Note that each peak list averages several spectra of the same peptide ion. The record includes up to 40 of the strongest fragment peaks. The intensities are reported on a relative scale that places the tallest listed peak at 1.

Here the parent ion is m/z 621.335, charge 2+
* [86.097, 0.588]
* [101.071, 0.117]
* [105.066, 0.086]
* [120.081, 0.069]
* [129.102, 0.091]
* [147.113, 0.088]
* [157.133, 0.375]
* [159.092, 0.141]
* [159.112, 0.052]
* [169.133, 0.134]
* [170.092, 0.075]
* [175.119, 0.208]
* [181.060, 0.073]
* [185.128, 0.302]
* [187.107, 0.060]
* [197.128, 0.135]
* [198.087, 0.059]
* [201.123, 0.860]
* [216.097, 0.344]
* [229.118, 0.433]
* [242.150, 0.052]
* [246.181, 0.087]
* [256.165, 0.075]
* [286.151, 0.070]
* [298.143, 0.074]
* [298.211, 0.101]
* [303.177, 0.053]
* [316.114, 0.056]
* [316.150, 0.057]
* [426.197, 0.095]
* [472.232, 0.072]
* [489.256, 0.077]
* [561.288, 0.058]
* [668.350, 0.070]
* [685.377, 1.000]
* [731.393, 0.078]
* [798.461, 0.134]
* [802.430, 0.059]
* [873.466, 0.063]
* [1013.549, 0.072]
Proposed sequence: DLSQIPVWQR
Est. probability: 99%
Lower-ranked matches: nothing close
Modifications: none | Chemical formula: C56H88N16O16 | Protein: HTH-type transcriptional regulator AdiY (adiY, P33234) | Location: 73-82 | Species: Escherichia coli | Stretches of unproven order: D1-L2, P6-V7
Explained peaks:
| m/z | ion |
|---|---|
| 86.097 | Imm-L/I |
| 101.071 | Imm-Q |
| 159.092 | Imm-W |
| 169.133 | internal PV-CO |
| 175.119 | y1 |
| 197.128 | internal PV |
| 198.087 | internal SQ-H2O |
| 201.123 | a2 |
| 216.097 | internal SQ |
| 229.118 | b2 |
| 242.150 | internal QI |
| 286.151 | y2-NH3 |
| 298.143 | b3-H2O |
| 303.177 | y2 |
| 316.150 | b3 |
| 426.197 | b4-H2O |
| 472.232 | y3-NH3 |
| 489.256 | y3 |
| 668.350 | y5-NH3 |
| 685.377 | y5 |
| 798.461 | y6 |
| 1013.549 | y8 |

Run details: Sample: Escherichia coli. Fragmentation = HCD.